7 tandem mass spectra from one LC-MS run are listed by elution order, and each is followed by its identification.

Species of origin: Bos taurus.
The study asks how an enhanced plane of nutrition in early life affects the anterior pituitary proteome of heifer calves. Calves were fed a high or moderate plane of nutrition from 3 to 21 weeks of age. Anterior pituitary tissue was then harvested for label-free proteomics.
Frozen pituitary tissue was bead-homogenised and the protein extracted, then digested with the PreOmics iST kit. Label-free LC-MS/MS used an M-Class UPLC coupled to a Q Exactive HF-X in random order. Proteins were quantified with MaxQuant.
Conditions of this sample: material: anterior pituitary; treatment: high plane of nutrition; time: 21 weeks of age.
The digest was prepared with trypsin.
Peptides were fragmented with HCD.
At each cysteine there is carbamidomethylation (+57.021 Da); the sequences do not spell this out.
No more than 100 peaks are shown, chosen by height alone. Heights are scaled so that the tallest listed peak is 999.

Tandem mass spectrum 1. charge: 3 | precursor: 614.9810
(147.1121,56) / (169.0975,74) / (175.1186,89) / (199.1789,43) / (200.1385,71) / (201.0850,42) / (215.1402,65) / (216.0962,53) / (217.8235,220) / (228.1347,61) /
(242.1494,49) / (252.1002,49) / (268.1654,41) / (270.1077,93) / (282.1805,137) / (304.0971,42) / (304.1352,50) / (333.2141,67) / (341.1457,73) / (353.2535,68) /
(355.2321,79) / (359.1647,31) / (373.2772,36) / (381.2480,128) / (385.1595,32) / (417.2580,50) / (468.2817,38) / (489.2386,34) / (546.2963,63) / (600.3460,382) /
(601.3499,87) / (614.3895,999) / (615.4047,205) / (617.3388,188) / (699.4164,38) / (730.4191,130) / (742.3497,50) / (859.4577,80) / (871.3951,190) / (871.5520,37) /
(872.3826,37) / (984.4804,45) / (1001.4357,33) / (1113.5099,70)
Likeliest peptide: NNRDELELELAENRK (prob. 0.99)
Formula: C75H127N25O29
Calculated mass: 1841.9232 Da
Precursor mass error: -1.1 ppm
Bonds covered: 8 of 14
Protein: Nuclear mitotic apparatus protein 1 (NUMA1, A0ABI0P0E9)
Measured neutral mass: 1841.921 Da
Stretches of unproven order: N1-L6, N13-R14
Fragment ions: y1 = 147.1121; y3 = 417.2580; y4 = 546.2963; y5 = 617.3388; y6 = 730.4191; y7 = 859.4577; b6 = 742.3497; b7 = 871.3951; b8 = 984.4804; b9 = 1113.5099

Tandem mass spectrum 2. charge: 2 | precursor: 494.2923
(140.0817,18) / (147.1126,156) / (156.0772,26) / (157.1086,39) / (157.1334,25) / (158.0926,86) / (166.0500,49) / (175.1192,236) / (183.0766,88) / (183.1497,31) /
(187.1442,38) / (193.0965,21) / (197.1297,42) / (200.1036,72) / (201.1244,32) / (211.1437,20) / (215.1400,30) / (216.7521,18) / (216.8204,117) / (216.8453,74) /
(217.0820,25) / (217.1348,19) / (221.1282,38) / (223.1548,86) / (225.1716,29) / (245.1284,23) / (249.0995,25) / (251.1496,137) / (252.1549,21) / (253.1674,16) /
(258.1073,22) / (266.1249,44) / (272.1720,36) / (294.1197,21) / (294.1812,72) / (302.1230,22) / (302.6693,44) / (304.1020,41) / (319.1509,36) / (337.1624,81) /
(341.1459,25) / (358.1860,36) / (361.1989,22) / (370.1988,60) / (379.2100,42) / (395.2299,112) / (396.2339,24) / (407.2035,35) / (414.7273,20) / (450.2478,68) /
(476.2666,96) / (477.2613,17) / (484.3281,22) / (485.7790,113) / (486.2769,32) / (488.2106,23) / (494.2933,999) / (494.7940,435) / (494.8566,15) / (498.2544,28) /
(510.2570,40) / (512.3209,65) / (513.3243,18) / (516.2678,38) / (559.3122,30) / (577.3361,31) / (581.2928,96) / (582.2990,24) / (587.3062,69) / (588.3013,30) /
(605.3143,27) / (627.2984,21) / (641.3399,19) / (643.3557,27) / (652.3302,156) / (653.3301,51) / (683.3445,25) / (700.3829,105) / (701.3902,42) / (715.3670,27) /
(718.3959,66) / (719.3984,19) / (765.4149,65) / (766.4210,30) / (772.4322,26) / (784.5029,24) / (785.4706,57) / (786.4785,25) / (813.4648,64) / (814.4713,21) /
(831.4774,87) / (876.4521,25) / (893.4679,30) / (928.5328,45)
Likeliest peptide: RLLEMGLR (prob. 0.99)
Formula: C42H78N14O11S
Calculated mass: 986.5695 Da
Precursor mass error: +0.5 ppm
Bonds covered: 7 of 7
Measured neutral mass: 986.570 Da
Stretches of unproven order: none
Fragment ions: y1 = 175.1192; y4 = 476.2666; y5 = 605.3143; y6 = 718.3959; y7 = 831.4774; b4 = 512.3209; b5 = 643.3557; b6 = 700.3829; b7 = 813.4648; y1-H2O = 157.1086; y1-NH3 = 158.0926; b2-NH3 = 253.1674; a4 = 484.3281; a7 = 785.4706; parent-NH3++ = 485.7790; parent++ = 494.2933; parent-NH3++ 13C = 486.2769; parent++ 13C = 494.7940; b4 13C = 513.3243; b6 13C = 701.3902; y6 13C = 719.3984; a7 13C = 786.4785; b7 13C = 814.4713
Another precursor seems to contribute: AQHLHQLAADTFK (3+, m/z 493.93): y1 = 147.1126; b2 = 200.1036; y2 = 294.1812; b3 = 337.1624; y3 = 395.2299; b4 = 450.2478; y4 = 510.2570; y5 = 581.2928; b5 = 587.3062; y6 = 652.3302; b6 = 715.3670; y7 = 765.4149

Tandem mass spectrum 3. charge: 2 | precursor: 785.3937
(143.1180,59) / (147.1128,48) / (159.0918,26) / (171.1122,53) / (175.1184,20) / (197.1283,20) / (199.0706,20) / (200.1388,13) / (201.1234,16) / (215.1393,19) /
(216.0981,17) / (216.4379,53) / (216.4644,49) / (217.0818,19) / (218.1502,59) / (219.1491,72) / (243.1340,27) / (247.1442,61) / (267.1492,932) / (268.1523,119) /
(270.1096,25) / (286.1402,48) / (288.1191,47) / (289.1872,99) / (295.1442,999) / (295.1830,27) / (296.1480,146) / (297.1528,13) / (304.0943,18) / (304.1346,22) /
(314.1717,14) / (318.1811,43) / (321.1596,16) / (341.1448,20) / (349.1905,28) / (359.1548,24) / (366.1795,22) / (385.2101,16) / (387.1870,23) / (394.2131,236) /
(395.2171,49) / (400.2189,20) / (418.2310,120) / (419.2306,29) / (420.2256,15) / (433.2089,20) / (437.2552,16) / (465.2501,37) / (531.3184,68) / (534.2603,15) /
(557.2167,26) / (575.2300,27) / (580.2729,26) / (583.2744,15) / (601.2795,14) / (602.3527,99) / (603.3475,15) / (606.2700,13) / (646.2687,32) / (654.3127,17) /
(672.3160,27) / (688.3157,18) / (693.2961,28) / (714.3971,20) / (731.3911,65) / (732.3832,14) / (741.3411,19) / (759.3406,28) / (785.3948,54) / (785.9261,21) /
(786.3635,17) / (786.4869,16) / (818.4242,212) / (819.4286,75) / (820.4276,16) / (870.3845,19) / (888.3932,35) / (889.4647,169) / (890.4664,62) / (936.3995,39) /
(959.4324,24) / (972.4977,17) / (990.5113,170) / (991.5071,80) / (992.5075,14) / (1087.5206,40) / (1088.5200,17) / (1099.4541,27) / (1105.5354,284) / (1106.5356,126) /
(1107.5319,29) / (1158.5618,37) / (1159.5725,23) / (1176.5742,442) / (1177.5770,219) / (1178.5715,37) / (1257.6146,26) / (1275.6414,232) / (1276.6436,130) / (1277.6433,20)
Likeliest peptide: FFVADTASEALEAAK (prob. 0.99)
Formula: C71H108N16O24
Calculated mass: 1568.7722 Da
Precursor mass error: +0.4 ppm
Bonds covered: 13 of 14
Protein: Succinate-CoA ligase subunit beta (LOC283398, A5D9G3)
Measured neutral mass: 1568.773 Da
Stretches of unproven order: none
Fragment ions: y1 = 147.1128; y2 = 218.1502; y3 = 289.1872; y4 = 418.2310; y5 = 531.3184; y6 = 602.3527; y7 = 731.3911; y8 = 818.4242; y9 = 889.4647; y10 = 990.5113; y11 = 1105.5354; y12 = 1176.5742; y13 = 1275.6414; b2 = 295.1442; b3 = 394.2131; b4 = 465.2501; b5 = 580.2729; y2-H2O = 200.1388; y2-NH3 = 201.1234; y4-H2O = 400.2189; y10-H2O = 972.4977; y11-H2O = 1087.5206; y12-H2O = 1158.5618; a2 = 267.1492; a4 = 437.2552; parent++ = 785.3948; internal VA-CO = 143.1180; internal VA = 171.1122; internal DT-H2O = 199.0706; internal DT = 217.0818; internal FV-CO = 219.1491; internal LE = 243.1340; internal FV = 247.1442; internal ADT-H2O = 270.1096; internal VAD = 286.1402; internal ADT = 288.1191; internal EAL = 314.1717; internal FVA = 318.1811; internal ADTA = 359.1548; internal ALEA = 385.2101; internal VADT = 387.1870; internal FVAD = 433.2089; a2 13C = 268.1523; b2 13C = 296.1480; b2 13C2 = 297.1528; b3 13C = 395.2171; y4 13C = 419.2306; y8 13C = 819.4286; y8 13C2 = 820.4276; y9 13C = 890.4664; y10 13C = 991.5071; y10 13C2 = 992.5075; y11-H2O 13C = 1088.5200; y11 13C = 1106.5356; y11 13C2 = 1107.5319; y12-H2O 13C = 1159.5725; y12 13C = 1177.5770; y12 13C2 = 1178.5715; y13 13C = 1276.6436; y13 13C2 = 1277.6433
Another precursor seems to contribute: LTESPCALVASQYGWSGNMER (3+, m/z 786.03): y1 = 175.1184; b2 = 215.1393; y5 = 606.2700; y6 = 693.2961; y8 = 936.3995; b12 = 1257.6146

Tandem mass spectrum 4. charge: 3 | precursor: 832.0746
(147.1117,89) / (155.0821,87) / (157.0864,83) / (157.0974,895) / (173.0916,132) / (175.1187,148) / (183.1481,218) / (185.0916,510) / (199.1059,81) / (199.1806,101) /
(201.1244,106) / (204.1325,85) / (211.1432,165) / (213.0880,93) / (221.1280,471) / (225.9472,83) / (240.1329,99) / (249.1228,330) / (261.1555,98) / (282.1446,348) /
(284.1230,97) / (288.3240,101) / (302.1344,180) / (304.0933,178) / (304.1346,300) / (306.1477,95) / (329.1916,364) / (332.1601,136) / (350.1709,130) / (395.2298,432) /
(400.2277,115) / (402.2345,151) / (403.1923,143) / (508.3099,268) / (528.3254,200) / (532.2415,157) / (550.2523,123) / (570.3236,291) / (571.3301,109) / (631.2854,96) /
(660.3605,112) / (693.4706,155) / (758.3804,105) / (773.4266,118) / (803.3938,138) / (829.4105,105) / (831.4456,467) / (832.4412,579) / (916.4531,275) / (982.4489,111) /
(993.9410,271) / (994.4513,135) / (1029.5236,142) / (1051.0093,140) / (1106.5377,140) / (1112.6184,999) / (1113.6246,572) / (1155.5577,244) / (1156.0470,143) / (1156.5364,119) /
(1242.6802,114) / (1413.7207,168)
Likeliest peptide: SPPLIGSESAYESFLSADDKAPGR (prob. 0.99)
Formula: C109H168N28O39
Calculated mass: 2493.2023 Da
Precursor mass error: -0.2 ppm
Bonds covered: 12 of 23
Protein: Microtubule associated protein 1B (MAP1B, A0A3Q1MTY6)
Measured neutral mass: 2493.202 Da
Stretches of unproven order: S1-P2, G6-F14, P22-G23
Fragment ions: y1 = 175.1187; y3 = 329.1916; y4 = 400.2277; y5 = 528.3254; y7 = 758.3804; y8 = 829.4105; y9 = 916.4531; y10 = 1029.5236; y19++ = 993.9410; y22++ = 1155.5577; b2 = 185.0916; b3 = 282.1446; b4 = 395.2298; b5 = 508.3099; a2 = 157.0974; y19++ 13C = 994.4513

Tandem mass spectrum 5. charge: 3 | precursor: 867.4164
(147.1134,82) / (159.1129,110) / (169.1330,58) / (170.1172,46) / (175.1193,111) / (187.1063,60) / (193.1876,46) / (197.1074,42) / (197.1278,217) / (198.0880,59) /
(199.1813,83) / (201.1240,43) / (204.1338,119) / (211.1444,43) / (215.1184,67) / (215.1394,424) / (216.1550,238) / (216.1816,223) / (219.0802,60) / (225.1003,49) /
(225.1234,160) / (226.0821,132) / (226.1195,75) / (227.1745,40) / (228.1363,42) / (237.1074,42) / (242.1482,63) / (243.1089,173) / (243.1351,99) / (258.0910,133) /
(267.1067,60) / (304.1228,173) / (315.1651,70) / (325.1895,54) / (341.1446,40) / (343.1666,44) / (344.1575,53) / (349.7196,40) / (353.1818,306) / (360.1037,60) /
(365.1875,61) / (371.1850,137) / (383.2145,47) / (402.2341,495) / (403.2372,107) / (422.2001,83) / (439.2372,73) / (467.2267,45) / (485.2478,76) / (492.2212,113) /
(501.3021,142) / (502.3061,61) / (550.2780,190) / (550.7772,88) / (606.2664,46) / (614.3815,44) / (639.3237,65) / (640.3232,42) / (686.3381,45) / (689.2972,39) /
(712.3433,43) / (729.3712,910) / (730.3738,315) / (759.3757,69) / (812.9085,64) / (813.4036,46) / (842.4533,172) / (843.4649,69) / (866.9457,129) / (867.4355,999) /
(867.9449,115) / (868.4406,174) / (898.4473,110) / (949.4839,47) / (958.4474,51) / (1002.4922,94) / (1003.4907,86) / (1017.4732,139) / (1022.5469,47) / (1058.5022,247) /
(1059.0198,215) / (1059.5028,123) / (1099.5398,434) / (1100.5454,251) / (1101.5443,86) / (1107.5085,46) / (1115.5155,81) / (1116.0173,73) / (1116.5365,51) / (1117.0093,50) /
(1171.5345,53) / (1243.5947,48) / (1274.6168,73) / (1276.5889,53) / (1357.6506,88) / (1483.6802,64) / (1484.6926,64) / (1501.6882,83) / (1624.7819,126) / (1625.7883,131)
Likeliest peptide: EIQNPQEHPGLGSNPCIPFFYR (prob. 0.99)
Formula: C117H170N32O34S
Calculated mass: 2599.2278 Da
Precursor mass error: -0.2 ppm
Bonds covered: 10 of 21
Protein: Golgin A2 (GOLGA2, A0A3Q1LTM9)
Measured neutral mass: 2599.227 Da
Stretches of unproven order: E1-I2, N4-H8, P9-L11, G12-N14, P18-F19, F20-Y21
Fragment ions: y1 = 175.1193; y3 = 485.2478; y5 = 729.3712; y5++ = 365.1875; y6 = 842.4533; y7 = 1002.4922; y8 = 1099.5398; y8++ = 550.2780; y11 = 1357.6506; y14 = 1624.7819; y14++ = 812.9085; y19++ = 1115.5155; b2 = 243.1351; b11 = 1243.5947; b14 = 1501.6882; b19++ = 1058.5022; y5-NH3 = 712.3433; b2-H2O = 225.1234; b3-H2O = 353.1818; b4-H2O = 467.2267; b8-H2O = 958.4474; b14-H2O = 1483.6802; b14-NH3 = 1484.6926; a2 = 215.1394; internal IP = 211.1444; internal PQ = 226.1195; internal GLG = 228.1363; internal IQ = 242.1482; internal QN = 243.1089; internal PC = 258.0910; internal EH = 267.1067; internal GLGS = 315.1651; internal PGLG = 325.1895; internal PQEH = 492.2212; y8++ 13C = 550.7772; y5 13C = 730.3738; y14++ 13C = 813.4036; y7 13C = 1003.4907; y8 13C = 1100.5454; y8 13C2 = 1101.5443; y19++ 13C = 1116.0173; y14 13C = 1625.7883

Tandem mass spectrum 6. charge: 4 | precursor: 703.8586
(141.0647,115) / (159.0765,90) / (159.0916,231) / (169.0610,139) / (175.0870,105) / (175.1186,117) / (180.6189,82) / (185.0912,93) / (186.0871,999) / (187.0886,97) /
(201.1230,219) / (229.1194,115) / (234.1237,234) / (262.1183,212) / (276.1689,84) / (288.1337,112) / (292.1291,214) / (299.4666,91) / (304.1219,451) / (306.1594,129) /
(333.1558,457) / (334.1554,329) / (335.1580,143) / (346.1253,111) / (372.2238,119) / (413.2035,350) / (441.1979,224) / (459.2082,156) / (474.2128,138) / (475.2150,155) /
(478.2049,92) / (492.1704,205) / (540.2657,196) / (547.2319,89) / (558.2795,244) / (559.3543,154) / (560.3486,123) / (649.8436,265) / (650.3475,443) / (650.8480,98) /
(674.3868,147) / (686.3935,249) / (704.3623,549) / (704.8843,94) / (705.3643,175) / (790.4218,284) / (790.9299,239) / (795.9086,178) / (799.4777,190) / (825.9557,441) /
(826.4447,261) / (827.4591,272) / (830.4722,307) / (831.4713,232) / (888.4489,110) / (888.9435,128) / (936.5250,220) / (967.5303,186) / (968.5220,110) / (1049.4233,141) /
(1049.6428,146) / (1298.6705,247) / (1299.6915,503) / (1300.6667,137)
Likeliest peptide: ETDLVNFDDIASSENLLHLTANRPK (prob. 0.90)
Formula: C121H194N34O43
Calculated mass: 2811.4039 Da
Precursor mass error: +0.5 ppm
Bonds covered: 9 of 24
Protein: CD2 associated protein (CD2AP, A0A3Q1ME19)
Measured neutral mass: 2811.405 Da
Stretches of unproven order: E1-D3, N6-D9, S12-L17, T20-K25
Fragment ions: y6 = 686.3935; y7 = 799.4777; y8 = 936.5250; y14++ = 790.4218; y15++ = 825.9557; b3 = 346.1253; b4 = 459.2082; b5 = 558.2795; b9 = 1049.4233; b4-H2O = 441.1979; b5-H2O = 540.2657; internal NFDD = 492.1704; y14++ 13C = 790.9299

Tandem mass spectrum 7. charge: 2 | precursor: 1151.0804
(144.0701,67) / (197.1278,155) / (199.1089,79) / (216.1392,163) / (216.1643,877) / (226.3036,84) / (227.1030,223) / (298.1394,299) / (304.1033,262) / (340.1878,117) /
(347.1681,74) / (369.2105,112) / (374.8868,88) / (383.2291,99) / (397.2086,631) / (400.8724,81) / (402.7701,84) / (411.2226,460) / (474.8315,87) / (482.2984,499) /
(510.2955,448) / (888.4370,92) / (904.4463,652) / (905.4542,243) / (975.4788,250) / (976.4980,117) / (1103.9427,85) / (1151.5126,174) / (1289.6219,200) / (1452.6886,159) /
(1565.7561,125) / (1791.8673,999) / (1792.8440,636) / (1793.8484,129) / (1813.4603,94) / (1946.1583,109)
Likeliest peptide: VPEAIPELYWQAPPSYLGDR (prob. 0.90)
Formula: C108H157N25O31
Calculated mass: 2300.1477 Da
Precursor mass error: -0.6 ppm
Bonds covered: 9 of 19
Protein: Laminin subunit alpha-5 (LAMA5, A0A3Q1MA79)
Measured neutral mass: 2300.146 Da
Stretches of unproven order: V1-P2, E3-A4, P6-E7, W10-Q11, P13-L17, G18-R20
Fragment ions: y3 = 347.1681; y8 = 904.4463; y9 = 975.4788; y11 = 1289.6219; y12 = 1452.6886; y13 = 1565.7561; y15 = 1791.8673; b2 = 197.1278; b4 = 397.2086; b5 = 510.2955; a4 = 369.2105; a5 = 482.2984; internal PE-CO = 199.1089; internal PE = 227.1030; internal PEA = 298.1394; internal IPE = 340.1878; internal PEAI = 411.2226; y8 13C = 905.4542